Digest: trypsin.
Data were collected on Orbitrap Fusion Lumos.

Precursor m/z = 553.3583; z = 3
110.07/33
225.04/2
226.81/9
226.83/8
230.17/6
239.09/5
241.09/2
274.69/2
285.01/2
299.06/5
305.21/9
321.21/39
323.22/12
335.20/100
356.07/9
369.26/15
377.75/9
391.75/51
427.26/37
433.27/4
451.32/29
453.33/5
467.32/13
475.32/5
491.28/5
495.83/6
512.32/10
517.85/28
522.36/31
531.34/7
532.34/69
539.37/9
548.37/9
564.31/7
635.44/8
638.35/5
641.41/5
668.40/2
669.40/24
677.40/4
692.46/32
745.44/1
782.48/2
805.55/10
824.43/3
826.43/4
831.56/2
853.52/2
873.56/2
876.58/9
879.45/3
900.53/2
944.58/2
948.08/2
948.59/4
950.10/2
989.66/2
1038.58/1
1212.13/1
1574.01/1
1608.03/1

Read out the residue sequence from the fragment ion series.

The precursor, m/z 553.3583 with charge state 3+, has neutral mass 1657.053 Da.

y-ion series, C-terminus onward, starting at 19.018 (water plus a proton):
y1 451.32: +432.30 = K(+304.21)
y2 522.36: +71.04 = A
y3 635.44: +113.08 = L/I
y4 692.46: +57.02 = G
y5 805.55: +113.09 = L/I
y6 876.58: +71.03 = A
y7 989.66: +113.08 = L/I
From the last y ion to the intact peptide (MH+): 668.40 = residues not identified by this step

Take a proton (1.007) as the start and read the b series from the N-terminus:
b2 475.32: +474.31 = a gap, perhaps A + V, or G + L/I, after taking off the terminal +304.21
b3 532.34: +57.02 = G
b4 669.40: +137.06 = H
b5 782.48: +113.08 = L/I
b6 853.52: +71.04 = A

What the steps support is <474.31>GHLALGLAK[+304.2071]; they leave the rest open. Each L may be isoleucine.

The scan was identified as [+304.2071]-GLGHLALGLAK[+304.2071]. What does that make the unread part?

474.31: [+304.2071]-GL, 474.313 by calculation
Calculated mass 1657.054 Da; observed 1657.053 Da.

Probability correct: 0.99
Interpreted peaks:
m/z 451.32: y1
m/z 522.36: y2
m/z 635.44: y3
m/z 692.46: y4
m/z 805.55: y5
m/z 876.58: y6
m/z 989.66: y7
m/z 475.32: b2
m/z 532.34: b3
m/z 669.40: b4
m/z 335.20: b4++
m/z 782.48: b5
m/z 391.75: b5++
m/z 853.52: b6
m/z 427.26: b6++
m/z 512.32: b8++
m/z 948.59: b7-H2O
m/z 641.41: a4
m/z 110.07: imm(H)
m/z 305.21: whole tag